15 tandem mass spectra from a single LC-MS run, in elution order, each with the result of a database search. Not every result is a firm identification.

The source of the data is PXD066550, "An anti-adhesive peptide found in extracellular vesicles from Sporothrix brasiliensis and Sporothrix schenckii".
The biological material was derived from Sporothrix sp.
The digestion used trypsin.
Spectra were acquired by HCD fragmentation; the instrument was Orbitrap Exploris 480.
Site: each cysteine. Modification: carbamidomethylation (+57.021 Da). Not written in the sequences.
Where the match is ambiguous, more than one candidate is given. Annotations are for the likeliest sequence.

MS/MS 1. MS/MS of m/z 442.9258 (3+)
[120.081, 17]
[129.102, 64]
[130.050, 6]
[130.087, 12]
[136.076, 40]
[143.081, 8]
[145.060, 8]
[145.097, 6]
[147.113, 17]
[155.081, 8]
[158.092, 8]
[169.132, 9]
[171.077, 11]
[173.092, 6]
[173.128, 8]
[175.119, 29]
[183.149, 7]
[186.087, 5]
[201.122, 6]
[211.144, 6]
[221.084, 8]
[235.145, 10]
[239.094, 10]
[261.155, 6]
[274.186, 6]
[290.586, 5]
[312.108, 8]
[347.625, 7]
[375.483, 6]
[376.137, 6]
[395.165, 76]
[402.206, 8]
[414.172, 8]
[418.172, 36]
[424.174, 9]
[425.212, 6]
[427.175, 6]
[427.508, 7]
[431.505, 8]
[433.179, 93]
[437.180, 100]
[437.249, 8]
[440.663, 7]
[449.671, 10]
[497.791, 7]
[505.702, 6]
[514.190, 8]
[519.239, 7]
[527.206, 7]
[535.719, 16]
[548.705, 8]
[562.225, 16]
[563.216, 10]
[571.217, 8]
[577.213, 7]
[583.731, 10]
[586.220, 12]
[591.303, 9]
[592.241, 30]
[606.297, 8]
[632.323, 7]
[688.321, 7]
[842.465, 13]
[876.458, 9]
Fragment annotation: y1 = 147.113, y3 = 261.155, y5 = 519.239, y6 = 632.323, y8 = 842.465, y1-H2O = 129.102, y1-NH3 = 130.087, p-NH3^3+ = 437.249
Likeliest peptide: KEVKPLIEEGGK
Assignment confidence: 75%
Runners-up: other 25%

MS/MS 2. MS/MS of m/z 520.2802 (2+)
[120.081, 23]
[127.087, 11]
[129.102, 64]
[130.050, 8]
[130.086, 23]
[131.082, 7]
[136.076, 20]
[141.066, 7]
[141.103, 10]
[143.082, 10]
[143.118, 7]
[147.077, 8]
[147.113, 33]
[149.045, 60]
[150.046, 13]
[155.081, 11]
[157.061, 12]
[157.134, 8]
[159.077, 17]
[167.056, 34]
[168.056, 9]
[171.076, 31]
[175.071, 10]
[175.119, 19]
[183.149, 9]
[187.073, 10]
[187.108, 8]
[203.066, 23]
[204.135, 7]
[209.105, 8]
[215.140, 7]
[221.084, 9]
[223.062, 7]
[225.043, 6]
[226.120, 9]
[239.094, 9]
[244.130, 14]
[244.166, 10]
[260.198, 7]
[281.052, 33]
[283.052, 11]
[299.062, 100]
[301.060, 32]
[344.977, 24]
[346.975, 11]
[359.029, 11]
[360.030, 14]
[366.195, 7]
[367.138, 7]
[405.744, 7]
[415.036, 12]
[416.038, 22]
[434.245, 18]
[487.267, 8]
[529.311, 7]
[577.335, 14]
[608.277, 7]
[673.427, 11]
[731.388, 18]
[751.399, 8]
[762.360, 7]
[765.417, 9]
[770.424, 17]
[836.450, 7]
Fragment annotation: y1 = 147.113, y2 = 260.198, y7 = 673.427, y8^2+ = 405.744, b3 = 367.138, b6 = 608.277, y1-H2O = 129.102, y1-NH3 = 130.086, b8-H2O = 762.360
Likeliest peptide: [Carbamyl]-DAHAAVATLK
Assignment confidence: 30%
Runners-up: other 70%

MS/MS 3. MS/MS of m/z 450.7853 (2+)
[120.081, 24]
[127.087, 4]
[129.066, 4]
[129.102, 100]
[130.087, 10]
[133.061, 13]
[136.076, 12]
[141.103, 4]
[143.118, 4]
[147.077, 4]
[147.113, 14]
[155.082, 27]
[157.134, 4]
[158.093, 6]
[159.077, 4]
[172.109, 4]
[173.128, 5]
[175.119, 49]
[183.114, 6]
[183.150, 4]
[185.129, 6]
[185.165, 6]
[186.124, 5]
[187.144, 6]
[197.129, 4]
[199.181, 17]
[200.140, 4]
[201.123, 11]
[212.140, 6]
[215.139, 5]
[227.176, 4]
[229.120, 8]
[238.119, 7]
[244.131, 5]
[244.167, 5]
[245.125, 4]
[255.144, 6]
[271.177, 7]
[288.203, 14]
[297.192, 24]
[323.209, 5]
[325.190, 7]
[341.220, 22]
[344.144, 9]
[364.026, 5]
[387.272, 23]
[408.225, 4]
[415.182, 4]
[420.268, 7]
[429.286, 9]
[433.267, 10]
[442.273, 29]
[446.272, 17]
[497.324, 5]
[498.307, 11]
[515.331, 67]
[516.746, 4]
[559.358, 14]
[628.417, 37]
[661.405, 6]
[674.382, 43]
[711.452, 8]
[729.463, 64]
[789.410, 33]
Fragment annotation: y1 = 175.119, y2 = 288.203, y3 = 387.272, y4 = 515.331, y5 = 628.417, y6 = 729.463, b1 = 172.109, y1-NH3 = 158.093, y2-NH3 = 271.177, y4-NH3 = 498.307, y6-H2O = 711.452, b2-H2O = 255.144, p-NH3^2+ = 442.273, int. LQV = 341.220
Likeliest peptide: [Carbamyl]-KTLQVLR
Assignment confidence: 90%

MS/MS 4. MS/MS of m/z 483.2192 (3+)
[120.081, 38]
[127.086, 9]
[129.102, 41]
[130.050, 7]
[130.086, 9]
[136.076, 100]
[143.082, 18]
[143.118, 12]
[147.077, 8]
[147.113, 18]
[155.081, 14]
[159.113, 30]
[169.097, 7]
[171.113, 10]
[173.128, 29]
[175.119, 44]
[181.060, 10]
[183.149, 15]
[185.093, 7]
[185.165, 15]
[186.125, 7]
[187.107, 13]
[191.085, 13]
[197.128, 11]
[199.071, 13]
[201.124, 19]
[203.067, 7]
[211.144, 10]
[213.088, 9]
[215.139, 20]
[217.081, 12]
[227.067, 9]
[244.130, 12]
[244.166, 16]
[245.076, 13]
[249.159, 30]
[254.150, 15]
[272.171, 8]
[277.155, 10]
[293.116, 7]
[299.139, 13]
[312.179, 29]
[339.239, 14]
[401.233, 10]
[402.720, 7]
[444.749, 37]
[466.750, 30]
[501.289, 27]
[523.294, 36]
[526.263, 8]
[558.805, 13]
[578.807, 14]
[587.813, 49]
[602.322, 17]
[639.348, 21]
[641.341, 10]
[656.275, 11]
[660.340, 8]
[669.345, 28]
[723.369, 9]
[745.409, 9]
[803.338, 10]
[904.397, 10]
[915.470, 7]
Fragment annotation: y1 = 175.119, y2 = 312.179, y5 = 656.275, y6 = 803.338, y7 = 904.397, b2 = 201.124, a2 = 173.128, immonium F = 120.081
Likeliest peptide: ISVDETFDNDHR
Assignment confidence: 75%
Runners-up: other 25%

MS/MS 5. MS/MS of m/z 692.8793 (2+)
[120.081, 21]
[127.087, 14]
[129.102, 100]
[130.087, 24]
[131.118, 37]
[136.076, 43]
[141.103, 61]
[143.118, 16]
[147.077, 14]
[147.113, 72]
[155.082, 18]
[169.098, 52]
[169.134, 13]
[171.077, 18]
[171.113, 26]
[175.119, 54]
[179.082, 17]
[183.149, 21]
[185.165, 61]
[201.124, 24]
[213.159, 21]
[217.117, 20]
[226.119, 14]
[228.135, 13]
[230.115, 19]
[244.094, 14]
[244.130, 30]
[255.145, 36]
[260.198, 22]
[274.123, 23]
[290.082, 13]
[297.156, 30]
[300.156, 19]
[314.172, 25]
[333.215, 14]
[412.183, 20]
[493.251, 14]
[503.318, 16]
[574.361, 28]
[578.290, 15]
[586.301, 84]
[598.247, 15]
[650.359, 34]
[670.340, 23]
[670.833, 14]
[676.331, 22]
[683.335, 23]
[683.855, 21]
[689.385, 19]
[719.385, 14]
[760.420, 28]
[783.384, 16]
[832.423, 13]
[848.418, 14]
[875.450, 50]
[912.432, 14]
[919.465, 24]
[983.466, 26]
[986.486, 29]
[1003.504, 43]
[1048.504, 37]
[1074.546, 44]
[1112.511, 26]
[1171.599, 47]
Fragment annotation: y1 = 147.113, y3 = 333.215, y5 = 503.318, y6 = 574.361, y7 = 689.385, y8 = 760.420, y9 = 875.450, y10 = 1003.504, y11 = 1074.546, y12 = 1171.599, y12^2+ = 586.301, b2 = 213.159, y1-H2O = 129.102, y1-NH3 = 130.087, y10-NH3 = 986.486, y10-H2O^2+ = 493.251, a2 = 185.165, p-NH3^2+ = 683.855, int. DAG = 244.094, int. PAQ = 297.156, int. PAQD = 412.183, int. PAQDAD = 598.247
Likeliest peptide: IVPAQDADAGLSVK picked at isotope +1
Assignment confidence: 99%

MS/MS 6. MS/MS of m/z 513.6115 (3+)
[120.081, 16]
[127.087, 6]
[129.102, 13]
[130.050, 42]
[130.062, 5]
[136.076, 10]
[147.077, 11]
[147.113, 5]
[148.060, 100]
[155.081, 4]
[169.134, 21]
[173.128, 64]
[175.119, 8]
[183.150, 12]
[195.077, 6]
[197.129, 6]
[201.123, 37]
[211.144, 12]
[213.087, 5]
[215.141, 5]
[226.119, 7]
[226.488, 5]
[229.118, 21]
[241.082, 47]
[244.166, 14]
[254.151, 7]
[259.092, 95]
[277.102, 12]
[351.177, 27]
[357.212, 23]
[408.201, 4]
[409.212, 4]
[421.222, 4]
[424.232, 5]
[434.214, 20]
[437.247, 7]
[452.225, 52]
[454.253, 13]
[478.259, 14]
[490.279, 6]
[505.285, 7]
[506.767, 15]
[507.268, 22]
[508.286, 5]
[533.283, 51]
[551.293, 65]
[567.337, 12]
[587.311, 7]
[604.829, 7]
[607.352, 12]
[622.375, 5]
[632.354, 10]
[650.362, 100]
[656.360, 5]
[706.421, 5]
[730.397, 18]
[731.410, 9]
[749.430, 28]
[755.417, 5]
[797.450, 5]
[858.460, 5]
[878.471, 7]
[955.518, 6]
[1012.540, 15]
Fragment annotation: y1 = 175.119, y4 = 454.253, y5 = 567.337, y6 = 730.397, y7 = 858.460, y8 = 955.518, y8^2+ = 478.259, y9 = 1012.540, y9^2+ = 506.767, y11^2+ = 604.829, b2 = 201.123, y7-NH3^2+ = 421.222, b4-H2O = 409.212, a2 = 173.128, p-H2O^3+ = 507.268, int. PVG = 254.151, immonium Y = 136.076
Likeliest peptide: SLEPVGPQYLAHAR picked at isotope +1
Assignment confidence: 99%

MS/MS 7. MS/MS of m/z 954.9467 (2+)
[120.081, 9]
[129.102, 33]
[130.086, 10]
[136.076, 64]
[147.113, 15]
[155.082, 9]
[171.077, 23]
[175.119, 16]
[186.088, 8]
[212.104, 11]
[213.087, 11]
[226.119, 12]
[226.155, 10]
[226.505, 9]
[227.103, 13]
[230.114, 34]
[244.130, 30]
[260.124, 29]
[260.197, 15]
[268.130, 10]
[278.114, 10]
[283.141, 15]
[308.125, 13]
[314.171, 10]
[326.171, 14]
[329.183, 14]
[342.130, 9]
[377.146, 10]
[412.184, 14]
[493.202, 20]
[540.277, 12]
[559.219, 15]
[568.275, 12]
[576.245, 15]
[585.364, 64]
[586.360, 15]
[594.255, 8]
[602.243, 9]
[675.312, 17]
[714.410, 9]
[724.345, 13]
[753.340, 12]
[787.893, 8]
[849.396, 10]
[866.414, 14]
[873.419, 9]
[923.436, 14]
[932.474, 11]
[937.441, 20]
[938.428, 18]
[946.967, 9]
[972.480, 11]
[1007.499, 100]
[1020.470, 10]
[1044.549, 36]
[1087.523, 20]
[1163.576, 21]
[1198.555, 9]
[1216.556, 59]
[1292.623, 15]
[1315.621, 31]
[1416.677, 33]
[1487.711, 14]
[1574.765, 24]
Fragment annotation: none made
Likeliest peptide: unknown

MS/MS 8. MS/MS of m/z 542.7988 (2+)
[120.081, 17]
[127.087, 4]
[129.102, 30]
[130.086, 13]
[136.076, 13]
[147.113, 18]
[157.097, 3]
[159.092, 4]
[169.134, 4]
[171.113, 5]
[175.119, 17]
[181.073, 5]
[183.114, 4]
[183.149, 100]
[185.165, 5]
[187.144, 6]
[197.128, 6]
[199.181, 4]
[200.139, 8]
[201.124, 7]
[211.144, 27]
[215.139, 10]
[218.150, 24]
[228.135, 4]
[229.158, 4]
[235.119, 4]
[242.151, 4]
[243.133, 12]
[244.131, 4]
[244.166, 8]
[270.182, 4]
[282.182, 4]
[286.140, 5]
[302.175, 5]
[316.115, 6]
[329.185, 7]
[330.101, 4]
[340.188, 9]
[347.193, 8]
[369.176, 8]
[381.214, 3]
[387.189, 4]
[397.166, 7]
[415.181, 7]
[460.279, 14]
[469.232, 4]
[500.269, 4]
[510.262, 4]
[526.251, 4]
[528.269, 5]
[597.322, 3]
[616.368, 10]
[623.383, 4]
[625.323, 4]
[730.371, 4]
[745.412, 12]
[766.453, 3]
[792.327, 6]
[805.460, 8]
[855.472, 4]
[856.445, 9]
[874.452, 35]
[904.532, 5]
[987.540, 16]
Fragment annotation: y1 = 147.113, y2 = 218.150, y3 = 347.193, y4 = 460.279, y6 = 616.368, y7 = 745.412, y8 = 874.452, y9 = 987.540, b2 = 211.144, b3 = 340.188, b4 = 469.232, b5 = 526.251, b6 = 625.323, y1-H2O = 129.102, y1-NH3 = 130.086, y2-H2O = 200.139, y2-NH3 = 201.124, y3-H2O = 329.185, y8-H2O = 856.445, a2 = 183.149, a6 = 597.322, int. GV = 157.097, int. IE-CO = 215.139, int. IE = 243.133, int. GVL = 270.182, int. EGV = 286.140, int. EEG = 316.115, int. EEGV = 415.181
Likeliest peptide: PIEEGVLEAK
Assignment confidence: 99%

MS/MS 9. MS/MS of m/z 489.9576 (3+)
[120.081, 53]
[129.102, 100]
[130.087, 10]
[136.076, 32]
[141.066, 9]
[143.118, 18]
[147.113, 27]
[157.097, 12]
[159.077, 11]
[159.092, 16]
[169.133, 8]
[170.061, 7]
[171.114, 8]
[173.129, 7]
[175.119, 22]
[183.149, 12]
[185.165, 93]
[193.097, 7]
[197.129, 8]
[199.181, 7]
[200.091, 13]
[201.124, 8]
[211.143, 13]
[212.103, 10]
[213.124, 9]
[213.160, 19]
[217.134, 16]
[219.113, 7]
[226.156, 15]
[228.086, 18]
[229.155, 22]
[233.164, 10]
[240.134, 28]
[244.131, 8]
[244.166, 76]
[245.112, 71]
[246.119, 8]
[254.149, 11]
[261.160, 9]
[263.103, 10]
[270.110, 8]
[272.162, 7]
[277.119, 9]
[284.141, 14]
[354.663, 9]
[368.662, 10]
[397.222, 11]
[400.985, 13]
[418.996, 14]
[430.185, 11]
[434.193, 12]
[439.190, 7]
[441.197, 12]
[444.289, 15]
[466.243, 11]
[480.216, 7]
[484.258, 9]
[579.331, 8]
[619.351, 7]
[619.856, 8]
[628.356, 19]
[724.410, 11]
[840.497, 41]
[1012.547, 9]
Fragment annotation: y1 = 147.113, y2 = 244.166, y7 = 840.497, b2 = 213.160, y1-H2O = 129.102, y1-NH3 = 130.087, y2-H2O = 226.156, y11-H2O^2+ = 619.351, a2 = 185.165, int. IGT-H2O = 254.149, int. IGT = 272.162, int. PWI = 397.222, int. PWIS = 484.258, immonium W = 159.092, y11-H2O^2+ M+1 = 619.856
Likeliest peptide: VIGTEKPWISLPK
Assignment confidence: 90%

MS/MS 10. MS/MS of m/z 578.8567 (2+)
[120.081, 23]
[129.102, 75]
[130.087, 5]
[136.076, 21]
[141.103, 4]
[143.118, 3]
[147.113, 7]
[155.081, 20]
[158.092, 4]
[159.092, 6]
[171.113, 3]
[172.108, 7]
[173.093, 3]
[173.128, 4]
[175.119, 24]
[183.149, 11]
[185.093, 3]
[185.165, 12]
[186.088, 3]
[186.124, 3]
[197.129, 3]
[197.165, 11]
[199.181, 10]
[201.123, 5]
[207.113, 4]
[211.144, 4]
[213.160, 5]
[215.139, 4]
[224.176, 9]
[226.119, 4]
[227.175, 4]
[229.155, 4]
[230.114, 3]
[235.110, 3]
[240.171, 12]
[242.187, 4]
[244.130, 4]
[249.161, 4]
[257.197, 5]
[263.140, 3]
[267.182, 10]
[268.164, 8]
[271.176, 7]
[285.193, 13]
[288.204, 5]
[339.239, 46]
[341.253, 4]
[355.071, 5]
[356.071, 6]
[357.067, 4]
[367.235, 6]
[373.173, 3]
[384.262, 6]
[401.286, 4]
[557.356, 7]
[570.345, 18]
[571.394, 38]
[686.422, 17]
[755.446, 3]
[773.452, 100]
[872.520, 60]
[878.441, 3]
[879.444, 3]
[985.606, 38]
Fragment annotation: y1 = 175.119, y2 = 288.204, y3 = 401.286, y5 = 571.394, y6 = 686.422, y7 = 773.452, y8 = 872.520, y9 = 985.606, b1 = 172.108, b2 = 285.193, b3 = 384.262, y1-NH3 = 158.092, y2-NH3 = 271.176, y7-H2O = 755.446, b2-H2O = 267.182, b2-NH3 = 268.164, b3-NH3 = 367.235, a2 = 257.197, p-NH3^2+ = 570.345, int. GL-CO = 143.118, int. GL = 171.113, int. LV-CO = 185.165, int. LI-CO = 199.181, int. LV = 213.160, int. LI = 227.175, int. SDGL = 373.173
Likeliest peptide: [Carbamyl]-KLVSDGLIIR
Assignment confidence: 90%

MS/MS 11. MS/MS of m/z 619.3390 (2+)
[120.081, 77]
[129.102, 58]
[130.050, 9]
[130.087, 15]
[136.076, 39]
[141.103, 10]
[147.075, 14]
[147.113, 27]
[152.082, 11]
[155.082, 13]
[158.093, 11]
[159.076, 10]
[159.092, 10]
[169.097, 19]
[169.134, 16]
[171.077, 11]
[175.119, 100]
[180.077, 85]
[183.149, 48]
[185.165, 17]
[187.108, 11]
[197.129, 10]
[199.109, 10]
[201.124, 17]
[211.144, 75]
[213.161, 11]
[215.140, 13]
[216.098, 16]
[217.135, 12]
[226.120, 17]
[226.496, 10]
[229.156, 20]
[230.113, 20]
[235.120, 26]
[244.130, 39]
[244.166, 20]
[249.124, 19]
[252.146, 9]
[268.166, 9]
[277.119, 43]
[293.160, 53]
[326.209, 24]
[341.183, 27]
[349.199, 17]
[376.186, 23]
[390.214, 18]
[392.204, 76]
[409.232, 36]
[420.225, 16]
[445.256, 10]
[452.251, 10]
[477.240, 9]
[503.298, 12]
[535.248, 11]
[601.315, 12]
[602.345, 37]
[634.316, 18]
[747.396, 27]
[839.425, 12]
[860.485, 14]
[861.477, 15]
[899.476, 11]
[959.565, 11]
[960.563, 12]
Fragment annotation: y1 = 175.119, y4 = 420.225, y5 = 535.248, y6 = 634.316, y7 = 747.396, y8 = 860.485, y9 = 959.565, b2 = 277.119, b3 = 376.186, y1-NH3 = 158.093, a2 = 249.124, immonium F = 120.081, y9 M+1 = 960.563
Likeliest peptide: FEVIIVDTSGR picked at isotope +2
Assignment confidence: 99%

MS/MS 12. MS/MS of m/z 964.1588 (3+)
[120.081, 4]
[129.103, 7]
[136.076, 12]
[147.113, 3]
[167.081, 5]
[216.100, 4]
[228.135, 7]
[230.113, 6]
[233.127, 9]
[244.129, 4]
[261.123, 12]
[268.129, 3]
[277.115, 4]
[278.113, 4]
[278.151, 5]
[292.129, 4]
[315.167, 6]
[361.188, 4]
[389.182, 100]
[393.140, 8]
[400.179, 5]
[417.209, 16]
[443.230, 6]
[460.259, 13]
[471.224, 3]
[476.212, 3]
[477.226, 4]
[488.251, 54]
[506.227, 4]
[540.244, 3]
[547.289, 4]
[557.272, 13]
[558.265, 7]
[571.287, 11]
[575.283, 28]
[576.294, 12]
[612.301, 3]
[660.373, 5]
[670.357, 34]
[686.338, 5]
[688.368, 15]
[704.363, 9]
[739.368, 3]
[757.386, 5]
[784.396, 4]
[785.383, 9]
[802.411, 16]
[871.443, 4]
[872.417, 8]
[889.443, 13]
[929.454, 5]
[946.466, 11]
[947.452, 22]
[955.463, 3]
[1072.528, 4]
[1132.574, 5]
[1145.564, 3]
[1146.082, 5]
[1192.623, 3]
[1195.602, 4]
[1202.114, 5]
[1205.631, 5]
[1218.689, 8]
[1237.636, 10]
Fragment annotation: y1 = 147.113, y10 = 1132.574, y21^2+ = 1192.623, b2 = 278.113, b3 = 393.140, b4 = 506.227, y1-H2O = 129.103, y2-H2O = 244.129, immonium Y = 136.076
Likeliest peptide: YNDLLLEKEPTNQQASNLNTLIDDK picked at isotope +1
Assignment confidence: 50%
Runners-up: other 50%

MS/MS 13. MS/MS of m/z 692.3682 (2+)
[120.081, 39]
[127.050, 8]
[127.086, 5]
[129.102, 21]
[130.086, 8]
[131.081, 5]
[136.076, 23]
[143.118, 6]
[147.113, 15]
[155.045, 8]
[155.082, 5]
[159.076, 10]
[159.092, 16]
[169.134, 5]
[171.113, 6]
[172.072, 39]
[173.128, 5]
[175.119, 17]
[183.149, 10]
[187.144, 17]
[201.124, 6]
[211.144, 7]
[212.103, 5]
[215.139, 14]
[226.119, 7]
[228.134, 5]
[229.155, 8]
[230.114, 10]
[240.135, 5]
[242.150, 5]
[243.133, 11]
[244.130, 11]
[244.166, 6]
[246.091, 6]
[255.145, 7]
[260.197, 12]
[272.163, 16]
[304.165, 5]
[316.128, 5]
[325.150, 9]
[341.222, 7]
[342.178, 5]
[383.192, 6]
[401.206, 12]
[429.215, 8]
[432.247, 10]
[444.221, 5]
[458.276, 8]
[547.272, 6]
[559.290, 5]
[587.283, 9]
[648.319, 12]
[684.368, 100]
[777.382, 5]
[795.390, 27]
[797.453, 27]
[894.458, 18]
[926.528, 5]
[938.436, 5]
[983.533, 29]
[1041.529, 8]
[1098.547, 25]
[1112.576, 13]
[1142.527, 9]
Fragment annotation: none made
Likeliest peptide: unknown

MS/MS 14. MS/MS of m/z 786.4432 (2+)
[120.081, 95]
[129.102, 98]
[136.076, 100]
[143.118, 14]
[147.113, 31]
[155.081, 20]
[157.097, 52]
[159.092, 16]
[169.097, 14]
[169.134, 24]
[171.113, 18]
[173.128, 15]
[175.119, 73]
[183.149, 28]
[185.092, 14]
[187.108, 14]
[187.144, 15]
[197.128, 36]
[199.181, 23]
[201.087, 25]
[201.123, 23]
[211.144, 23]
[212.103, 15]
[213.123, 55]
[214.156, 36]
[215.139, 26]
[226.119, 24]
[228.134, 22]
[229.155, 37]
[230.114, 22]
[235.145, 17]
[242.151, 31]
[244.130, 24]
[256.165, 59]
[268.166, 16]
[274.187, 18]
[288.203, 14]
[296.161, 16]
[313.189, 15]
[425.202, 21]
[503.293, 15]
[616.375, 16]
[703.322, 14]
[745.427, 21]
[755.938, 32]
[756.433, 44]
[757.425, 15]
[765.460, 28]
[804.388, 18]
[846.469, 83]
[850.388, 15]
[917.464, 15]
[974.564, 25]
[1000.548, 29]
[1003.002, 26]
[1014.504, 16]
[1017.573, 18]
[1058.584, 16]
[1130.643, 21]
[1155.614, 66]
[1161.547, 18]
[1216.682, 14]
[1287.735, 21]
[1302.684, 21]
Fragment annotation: y1 = 175.119, y2 = 288.203, y4 = 503.293, y5 = 616.375, y6 = 745.427, y7 = 846.469, y8 = 1017.573, y9 = 1130.643, b2 = 242.151, b3 = 313.189, y8-NH3 = 1000.548, b3-NH3 = 296.161, b4-NH3 = 425.202, a2 = 214.156
Likeliest peptide: QLAELK[Carbamyl]TELSQLR
Assignment confidence: 90%

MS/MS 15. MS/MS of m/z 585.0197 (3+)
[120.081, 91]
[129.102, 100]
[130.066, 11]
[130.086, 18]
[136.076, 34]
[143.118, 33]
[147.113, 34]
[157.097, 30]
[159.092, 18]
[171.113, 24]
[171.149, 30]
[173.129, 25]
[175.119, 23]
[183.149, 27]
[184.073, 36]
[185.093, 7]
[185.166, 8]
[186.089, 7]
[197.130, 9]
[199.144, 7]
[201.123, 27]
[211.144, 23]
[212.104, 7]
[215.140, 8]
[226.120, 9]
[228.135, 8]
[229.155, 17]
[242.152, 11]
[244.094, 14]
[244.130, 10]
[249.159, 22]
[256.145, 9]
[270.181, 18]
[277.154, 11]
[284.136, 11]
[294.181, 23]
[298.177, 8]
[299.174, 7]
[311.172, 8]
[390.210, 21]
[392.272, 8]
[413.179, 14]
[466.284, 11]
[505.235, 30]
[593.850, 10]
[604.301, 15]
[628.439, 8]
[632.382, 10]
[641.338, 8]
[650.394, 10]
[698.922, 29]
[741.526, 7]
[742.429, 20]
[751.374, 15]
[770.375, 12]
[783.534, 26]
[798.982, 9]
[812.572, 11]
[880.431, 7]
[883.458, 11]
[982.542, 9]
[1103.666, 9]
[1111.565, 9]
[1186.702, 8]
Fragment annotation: y1 = 147.113, y2 = 294.181, y6 = 632.382, y11 = 1186.702, y11^2+ = 593.850, y12^2+ = 650.394, y13^2+ = 698.922, y14^2+ = 742.429, y15^2+ = 798.982, b2 = 157.097, b3 = 270.181, y1-NH3 = 130.086, y2-NH3 = 277.154, b11-H2O = 1103.666, a2 = 129.102, int. PGA = 226.120, int. GAL = 242.152, int. LSP = 298.177, immonium F = 120.081
Likeliest peptide: GVLSPLGID[Methyl]RVPGALFK
Assignment confidence: 60%
Runners-up: GVLSPLGIDR[Methyl]VPGALFK 25%
The fragments leave the site open.